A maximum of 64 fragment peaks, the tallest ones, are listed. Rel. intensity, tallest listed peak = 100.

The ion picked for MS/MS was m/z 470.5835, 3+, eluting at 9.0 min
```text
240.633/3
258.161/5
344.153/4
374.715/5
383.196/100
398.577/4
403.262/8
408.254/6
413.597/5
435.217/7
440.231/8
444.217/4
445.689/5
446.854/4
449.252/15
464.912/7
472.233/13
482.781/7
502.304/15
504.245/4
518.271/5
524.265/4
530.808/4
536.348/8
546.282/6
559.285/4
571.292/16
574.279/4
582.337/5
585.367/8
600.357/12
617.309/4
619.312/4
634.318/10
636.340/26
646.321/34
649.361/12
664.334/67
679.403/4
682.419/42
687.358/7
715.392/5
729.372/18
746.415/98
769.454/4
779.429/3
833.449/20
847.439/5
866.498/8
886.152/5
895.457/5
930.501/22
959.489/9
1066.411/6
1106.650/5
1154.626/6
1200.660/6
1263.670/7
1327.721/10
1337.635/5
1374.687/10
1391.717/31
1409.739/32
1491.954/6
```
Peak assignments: {"b4 2+": 240.633, "b3": 383.196, "y3": 403.262, "prec-CH4SO 3+": 449.252, "prec-NH3 3+": 464.912, "b9 2+": 504.245, "b5-H2O": 559.285, "y5-CH4SO": 585.367, "a6": 636.340, "b6-H2O": 646.321, "y5": 649.361, "b6": 664.334, "y6-CH4SO": 682.419, "y6-NH3": 729.372, "y6": 746.415, "y7-CH4SO": 769.454, "y7": 833.449, "y8-CH4SO": 866.498, "y8": 930.501, "b11": 1263.670, "prec": 1409.739}
Putative peptide: REPPPSPM[+15.9949]VKKQ
Estimated probability: 99%
Mods: oxidation on M8
Formula: C61H104N18O18S
Monoisotopic mass: 1408.7497 Da
Backbone bonds with an ion: 7 of 11
Protein match: Arf-GAP with GTPase, ANK repeat and PH domain-containing protein 2 (Agap2, Q8CGU4)
Protein's organism: Rattus norvegicus

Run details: Organism: Rattus norvegicus. Sample details: material: striatal slice releasate; extract: C18 microbead capture. Data were acquired on peptides that had not been treated with a protease. Measurements were performed with timsTOF Pro 2 as the instrument.